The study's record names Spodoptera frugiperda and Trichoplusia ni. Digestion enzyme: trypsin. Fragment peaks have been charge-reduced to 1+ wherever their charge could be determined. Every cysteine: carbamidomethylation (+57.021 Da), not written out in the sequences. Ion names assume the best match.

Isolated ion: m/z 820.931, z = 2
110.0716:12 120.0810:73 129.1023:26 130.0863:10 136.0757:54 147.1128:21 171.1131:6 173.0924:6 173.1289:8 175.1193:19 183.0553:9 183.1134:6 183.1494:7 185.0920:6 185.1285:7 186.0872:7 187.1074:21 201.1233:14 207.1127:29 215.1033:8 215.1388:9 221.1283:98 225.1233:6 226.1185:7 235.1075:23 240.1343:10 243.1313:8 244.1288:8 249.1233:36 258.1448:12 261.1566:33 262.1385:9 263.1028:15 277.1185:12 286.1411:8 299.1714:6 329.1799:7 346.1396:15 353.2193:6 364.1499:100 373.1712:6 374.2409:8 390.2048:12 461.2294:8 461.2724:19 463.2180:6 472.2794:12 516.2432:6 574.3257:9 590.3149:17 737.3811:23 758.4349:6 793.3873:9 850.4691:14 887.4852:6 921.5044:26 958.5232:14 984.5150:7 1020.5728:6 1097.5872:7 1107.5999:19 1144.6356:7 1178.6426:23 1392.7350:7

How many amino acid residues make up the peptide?
The peptide is 15 residues long.

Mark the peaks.
120.0810 → F immonium
129.1023 → y1-18
130.0863 → y1-17
147.1128 → y1
171.1131 → internal-VA
173.1289 → internal-SI-28
183.1134 → internal-SI-18
185.1285 → internal-AL
187.1074 → internal-SV
201.1233 → internal-SI
215.1033 → internal-DV
221.1283 → a2
235.1075 → internal-FD-28
240.1343 → internal-VAS-18
244.1288 → y2-17
249.1233 → b2
258.1448 → internal-VAS
261.1566 → y2
263.1028 → internal-FD
277.1185 → internal-FE
286.1411 → internal-DVA
329.1799 → internal-ASVA
346.1396 → b3-18
364.1499 → b3
373.1712 → internal-DVAS
374.2409 → y3
390.2048 → internal-LFE
461.2724 → y4
463.2180 → b4
516.2432 → b5-18
590.3149 → y5
737.3811 → y6
850.4691 → y7
921.5044 → y8
1020.5728 → y9
1107.5999 → y10
1178.6426 → y11
1392.7350 → y13

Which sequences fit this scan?
TFDVASVALFESINK
Est. probability: 99%

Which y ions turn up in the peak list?
y1, y2, y3, y4, y5, y6, y7, y8, y9, y10, y11 and y13.

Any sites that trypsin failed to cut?
No site was missed.